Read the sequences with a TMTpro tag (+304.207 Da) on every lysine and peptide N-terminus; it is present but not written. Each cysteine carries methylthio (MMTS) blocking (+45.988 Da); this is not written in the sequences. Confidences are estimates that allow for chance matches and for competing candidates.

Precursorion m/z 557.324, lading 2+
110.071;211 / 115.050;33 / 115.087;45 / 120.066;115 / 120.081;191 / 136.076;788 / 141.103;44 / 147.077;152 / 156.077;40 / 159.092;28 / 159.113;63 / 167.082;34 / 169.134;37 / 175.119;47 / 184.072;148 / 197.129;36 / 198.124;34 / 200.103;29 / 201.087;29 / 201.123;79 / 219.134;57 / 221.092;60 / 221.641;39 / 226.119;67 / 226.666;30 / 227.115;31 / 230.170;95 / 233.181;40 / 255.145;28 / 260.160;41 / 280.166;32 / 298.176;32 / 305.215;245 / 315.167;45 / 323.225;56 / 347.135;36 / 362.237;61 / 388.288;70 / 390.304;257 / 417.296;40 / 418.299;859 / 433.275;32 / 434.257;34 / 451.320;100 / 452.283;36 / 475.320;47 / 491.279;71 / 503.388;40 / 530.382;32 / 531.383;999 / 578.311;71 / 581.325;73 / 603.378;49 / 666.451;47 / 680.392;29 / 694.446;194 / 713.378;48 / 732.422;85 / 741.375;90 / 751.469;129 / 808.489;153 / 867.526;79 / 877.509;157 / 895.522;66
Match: IIYGGSVT - near certain
Mods: only the fixed ones
Protein match: Triosephosphate isomerase (TPI1, P60174)
Position in protein: 207-214
Protein's organism: Homo sapiens
Precursor neutral mass: 1112.633 Da
Cleavage: one end was not made by the enzyme
Residues whose order the peaks leave open: none
Peak identities: 115.050 internal-GG, 120.066 y1, 136.076 Y immonium, 201.123 y2-H2O, 219.134 y2, 221.092 internal-YG, 305.215 intact tag, 390.304 a1, 418.299 b1, 503.388 a2, 531.383 b2, 666.451 a3, 694.446 b3, 751.469 b4, 808.489 b5, 867.526 a6, 877.509 b6-H2O, 895.522 b6

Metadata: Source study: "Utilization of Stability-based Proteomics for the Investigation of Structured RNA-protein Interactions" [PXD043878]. The sample is from Homo sapiens. Sample conditions: strain: LNCaP; material: nuclear lysate. The protease here was trypsin. Instrument: Orbitrap Exploris 480 (fragmentation by HCD).